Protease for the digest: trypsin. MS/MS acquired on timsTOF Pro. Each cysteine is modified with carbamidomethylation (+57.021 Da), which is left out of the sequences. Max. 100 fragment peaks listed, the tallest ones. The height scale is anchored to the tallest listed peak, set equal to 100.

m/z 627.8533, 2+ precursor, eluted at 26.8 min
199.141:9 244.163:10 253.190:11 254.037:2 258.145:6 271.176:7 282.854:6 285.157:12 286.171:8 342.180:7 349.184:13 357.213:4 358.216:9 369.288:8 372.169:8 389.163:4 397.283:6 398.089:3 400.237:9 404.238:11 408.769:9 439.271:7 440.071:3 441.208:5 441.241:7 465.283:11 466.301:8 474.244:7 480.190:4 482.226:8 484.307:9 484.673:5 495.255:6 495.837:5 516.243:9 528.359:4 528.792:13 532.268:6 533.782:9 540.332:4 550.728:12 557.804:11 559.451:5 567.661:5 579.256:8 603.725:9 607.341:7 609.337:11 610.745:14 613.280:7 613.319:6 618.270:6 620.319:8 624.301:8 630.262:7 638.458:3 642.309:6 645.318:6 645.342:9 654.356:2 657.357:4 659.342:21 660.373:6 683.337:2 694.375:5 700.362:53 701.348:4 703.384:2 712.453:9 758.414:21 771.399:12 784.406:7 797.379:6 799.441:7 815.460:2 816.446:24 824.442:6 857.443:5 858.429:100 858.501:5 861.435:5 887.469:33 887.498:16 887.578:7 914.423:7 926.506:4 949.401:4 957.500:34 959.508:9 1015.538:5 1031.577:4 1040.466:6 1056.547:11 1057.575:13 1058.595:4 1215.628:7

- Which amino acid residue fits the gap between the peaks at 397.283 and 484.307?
  A gap of 87.024 fits serine (S), residue mass 87.032.

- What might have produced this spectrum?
  VVVVSAPAEVQ[Deamidated]R
Match probability: 0.95

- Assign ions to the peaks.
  [(532.27, "y4"), (700.36, "y6"), (771.40, "y7"), (858.43, "y8"), (957.50, "y9"), (528.79, "y10^2+"), (199.14, "b2"), (397.28, "b4"), (484.31, "b5"), (683.34, "y6-NH3"), (466.30, "b5-H2O"), (369.29, "a4"), (258.15, "int. VSA"), (357.21, "int. VVSA")]

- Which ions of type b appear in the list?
  b2, b4 and b5.

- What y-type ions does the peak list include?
  y4, y6, y7, y8, y9 and y10.

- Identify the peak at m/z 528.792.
  m/z 528.792: y10^2+, the last 10 residues (VVSAPAEVQR), charge 2+.

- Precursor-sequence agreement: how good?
  The error is -4.7 ppm relative to the theoretical m/z of 627.8563.